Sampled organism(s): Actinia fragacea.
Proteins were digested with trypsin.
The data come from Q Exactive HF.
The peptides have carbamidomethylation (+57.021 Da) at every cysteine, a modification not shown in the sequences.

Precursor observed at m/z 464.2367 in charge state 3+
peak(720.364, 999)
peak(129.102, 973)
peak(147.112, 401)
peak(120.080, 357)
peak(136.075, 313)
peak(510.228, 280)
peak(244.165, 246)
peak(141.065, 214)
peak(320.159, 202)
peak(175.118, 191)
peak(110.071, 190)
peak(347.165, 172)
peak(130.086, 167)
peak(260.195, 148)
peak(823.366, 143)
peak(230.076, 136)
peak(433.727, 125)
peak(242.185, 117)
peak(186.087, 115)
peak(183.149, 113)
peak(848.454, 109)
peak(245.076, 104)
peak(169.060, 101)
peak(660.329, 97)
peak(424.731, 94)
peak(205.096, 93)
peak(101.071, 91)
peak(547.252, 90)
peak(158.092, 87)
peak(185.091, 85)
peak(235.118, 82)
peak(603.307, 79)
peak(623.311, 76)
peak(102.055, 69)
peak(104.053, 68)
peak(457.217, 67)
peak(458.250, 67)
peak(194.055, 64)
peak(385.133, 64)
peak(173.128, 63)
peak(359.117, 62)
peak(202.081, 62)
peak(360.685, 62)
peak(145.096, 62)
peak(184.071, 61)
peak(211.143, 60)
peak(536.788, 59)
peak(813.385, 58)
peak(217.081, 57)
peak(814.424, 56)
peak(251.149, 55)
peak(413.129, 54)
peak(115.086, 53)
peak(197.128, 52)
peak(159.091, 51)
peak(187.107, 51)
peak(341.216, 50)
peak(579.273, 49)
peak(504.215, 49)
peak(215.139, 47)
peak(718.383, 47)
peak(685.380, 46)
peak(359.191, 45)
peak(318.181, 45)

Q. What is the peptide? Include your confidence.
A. ANDELKPLYGDR
Confidence in the match: 0.99

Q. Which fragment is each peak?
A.
m/z 102.055: imm E
m/z 136.075: imm Y
m/z 158.092: a2
m/z 169.060: b2-NH3
m/z 175.118: y1
m/z 186.087: b2
m/z 347.165: y3
m/z 359.117: internal NDE
m/z 360.685: y6 2+
m/z 413.129: b4-NH3
m/z 424.731: y7 2+
m/z 510.228: y4
m/z 536.788: y9-H2O 2+
m/z 603.307: y10 2+
m/z 623.311: y5
m/z 660.329: y11 2+
m/z 720.364: y6
m/z 848.454: y7

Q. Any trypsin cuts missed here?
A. No, none.